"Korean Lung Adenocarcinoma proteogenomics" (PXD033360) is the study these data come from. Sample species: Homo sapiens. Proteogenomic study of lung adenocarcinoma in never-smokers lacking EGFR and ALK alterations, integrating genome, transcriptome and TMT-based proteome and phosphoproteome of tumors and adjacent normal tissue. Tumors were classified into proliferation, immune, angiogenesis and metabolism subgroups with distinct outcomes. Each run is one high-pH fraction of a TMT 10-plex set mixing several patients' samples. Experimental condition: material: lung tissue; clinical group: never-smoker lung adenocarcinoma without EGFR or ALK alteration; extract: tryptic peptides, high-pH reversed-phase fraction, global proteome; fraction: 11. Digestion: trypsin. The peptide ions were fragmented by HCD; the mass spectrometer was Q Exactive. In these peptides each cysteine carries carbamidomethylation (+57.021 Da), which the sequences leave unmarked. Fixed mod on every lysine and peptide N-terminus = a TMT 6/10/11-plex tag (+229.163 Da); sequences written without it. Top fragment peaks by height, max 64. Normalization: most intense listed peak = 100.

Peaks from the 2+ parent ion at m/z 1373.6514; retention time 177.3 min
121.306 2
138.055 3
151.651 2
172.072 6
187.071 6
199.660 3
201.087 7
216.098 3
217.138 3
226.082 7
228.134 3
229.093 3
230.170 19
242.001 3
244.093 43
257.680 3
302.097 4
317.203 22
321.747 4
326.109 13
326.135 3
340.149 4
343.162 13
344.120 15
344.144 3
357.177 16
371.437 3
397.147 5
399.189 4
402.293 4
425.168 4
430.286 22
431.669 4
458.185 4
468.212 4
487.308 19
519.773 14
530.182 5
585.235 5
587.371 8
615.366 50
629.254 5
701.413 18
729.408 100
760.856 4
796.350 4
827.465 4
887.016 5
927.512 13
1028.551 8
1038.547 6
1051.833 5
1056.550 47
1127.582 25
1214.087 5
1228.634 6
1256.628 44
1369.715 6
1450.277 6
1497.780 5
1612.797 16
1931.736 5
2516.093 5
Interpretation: SLGQNPTEAELQDMINEVDADGNG (very likely, 90%)
Modifications: only the fixed ones | Chemical formula: C109[13C]4H181N30[15N]O46S | Calculated monoisotopic mass: 2745.2602 Da | Matched intensity: 82% | Cleavages seen: 12 of 23 | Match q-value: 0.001 | Source protein: Calmodulin-1 (CALM1, P0DP23) | Location: 39-62 | Organism: Homo sapiens | Precursor neutral mass: 2745.288 Da | Cleavage: one end was not made by the enzyme | Order not shown by the fragments: P6-T7, M14-G24
Ions assigned: y2-18 172.072; internal DA 187.071; internal EA 201.087; internal QD-28 216.098; internal IN 228.134; y3-18 229.093; intact tag 230.170; internal QD 244.093; internal DAD 302.097; b1 317.203; internal EVD-18 326.135; internal NEV 343.162; y4-18 344.120; internal EVD 344.144; internal LQD 357.177; internal PTEA 399.189; a2 402.293; b2 430.286; internal NEVD 458.185; b3 487.308; y6-18 530.182; a4 587.371; b4 615.366; y7-18 629.254; a5 701.413; b5 729.408; b7 927.512; a8 1028.551; b8-18 1038.547; b8 1056.550; b9 1127.582; a10 1228.634; b10 1256.628; b11 1369.715; b12 1497.780; b13 1612.797